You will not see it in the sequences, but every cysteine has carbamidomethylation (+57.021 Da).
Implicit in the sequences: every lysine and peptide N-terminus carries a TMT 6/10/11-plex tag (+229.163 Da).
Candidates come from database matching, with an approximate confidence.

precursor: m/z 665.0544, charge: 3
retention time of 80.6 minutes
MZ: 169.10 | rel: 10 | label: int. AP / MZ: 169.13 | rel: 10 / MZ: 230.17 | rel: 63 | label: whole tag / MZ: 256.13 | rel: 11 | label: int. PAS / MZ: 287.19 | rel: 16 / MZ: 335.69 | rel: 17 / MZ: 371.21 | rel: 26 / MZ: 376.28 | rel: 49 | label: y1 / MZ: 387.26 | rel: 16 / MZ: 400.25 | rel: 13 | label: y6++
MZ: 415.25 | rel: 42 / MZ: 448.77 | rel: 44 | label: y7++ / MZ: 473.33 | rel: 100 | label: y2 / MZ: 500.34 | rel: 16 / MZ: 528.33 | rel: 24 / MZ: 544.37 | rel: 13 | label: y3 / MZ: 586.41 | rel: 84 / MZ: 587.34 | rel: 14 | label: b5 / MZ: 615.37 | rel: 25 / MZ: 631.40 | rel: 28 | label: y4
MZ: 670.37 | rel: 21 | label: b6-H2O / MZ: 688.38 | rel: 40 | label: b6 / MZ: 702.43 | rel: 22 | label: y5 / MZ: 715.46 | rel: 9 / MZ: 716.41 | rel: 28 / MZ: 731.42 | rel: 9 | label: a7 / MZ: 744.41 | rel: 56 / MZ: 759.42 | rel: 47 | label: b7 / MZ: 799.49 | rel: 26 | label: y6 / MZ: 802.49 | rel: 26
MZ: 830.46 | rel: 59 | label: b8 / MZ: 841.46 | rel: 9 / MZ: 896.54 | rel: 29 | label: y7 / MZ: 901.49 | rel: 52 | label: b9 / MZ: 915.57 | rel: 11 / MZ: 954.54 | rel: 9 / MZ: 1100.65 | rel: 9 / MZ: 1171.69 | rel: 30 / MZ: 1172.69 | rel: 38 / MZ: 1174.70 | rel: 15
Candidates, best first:
  ATAGGTAAAPVPPASAPK | very high, 99%
Chemical formula: C83[13C]8H151N21[15N]2O26 | Error: +0.2 ppm | From protein: Large ribosomal subunit protein eL29 (RPL29, Q95281) | Position in protein: 133-150 | Organism: Sus scrofa | Measured neutral mass: 1992.141 Da | Stretches of unproven order: A1-G5, P10-V11
Likely interfering peptide: GQISEPLK (2+, m/z 665.41): b2 415.25, b3 528.33, y3 586.41, b4 615.37, y4 715.46, b5 744.41, y5 802.49, b6 841.46, y6 915.57, b7 954.54

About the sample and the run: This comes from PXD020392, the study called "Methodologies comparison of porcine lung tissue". Taxonomy: Sus scrofa domesticus. Lung proteins extracted by boiling in SDS/NP-40 lysis buffer, BCA and in-gel quantitation, TMT 11-plex labelling, peptide fractionation, Orbitrap LC-MS with MS2, SPS-MS3 or RTS-MS3 acquisition. Conditions of this sample: material: lung tissue; tmt mix: control and hydrogen sulfide inhalation lung samples; fraction: fraction 4. The peptides come from proteins digested with trypsin. Tandem mass spectra were obtained on Orbitrap Fusion Lumos by means of HCD fragmentation.